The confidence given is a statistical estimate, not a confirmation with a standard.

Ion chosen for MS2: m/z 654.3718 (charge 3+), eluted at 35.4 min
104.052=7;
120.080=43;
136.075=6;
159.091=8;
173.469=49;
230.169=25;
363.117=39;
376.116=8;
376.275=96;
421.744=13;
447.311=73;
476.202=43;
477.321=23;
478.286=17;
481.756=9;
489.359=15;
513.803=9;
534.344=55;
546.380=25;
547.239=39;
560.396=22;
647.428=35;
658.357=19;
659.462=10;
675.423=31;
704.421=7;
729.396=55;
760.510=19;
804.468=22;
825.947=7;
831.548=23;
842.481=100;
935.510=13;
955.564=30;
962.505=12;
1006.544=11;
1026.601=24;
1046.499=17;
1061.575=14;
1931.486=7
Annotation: 842.48 b6; 376.28 y1; 447.31 y2; 729.40 b5; 675.42 y4; 955.56 b7; 230.17 tag ion; 1026.60 b8; 804.47 y5; 560.40 y3; 658.36 b4; 935.51 y6; 1006.54 y7; 376.12 MED internal; 104.05 immonium M
Likeliest peptide: (tmt)-AELDALLAMEDLAK(tmt) [99%]
Modifications: a TMT 6/10/11-plex tag on the N-terminus and a TMT 6/10/11-plex tag on K14 | Molecular formula: C81[13C]8H151N17[15N]2O27S | Calculated monoisotopic mass: 1960.0957 Da | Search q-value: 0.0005 | Protein's organism: Chaetomium thermophilum | Measured neutral mass: 1960.094 Da

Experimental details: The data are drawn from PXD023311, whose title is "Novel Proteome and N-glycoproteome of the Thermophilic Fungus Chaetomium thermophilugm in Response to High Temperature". The specimen is from Thermochaetoides thermophila. The sample: strain: CGMCC 3.17990; material: mycelium; medium: CCM medium; time: 3 days growth; temperature: 30, 50 and 55 °C mixed in one TMT set; fraction: 13. enzyme=trypsin. Instrument and fragmentation method: Q Exactive Plus, HCD.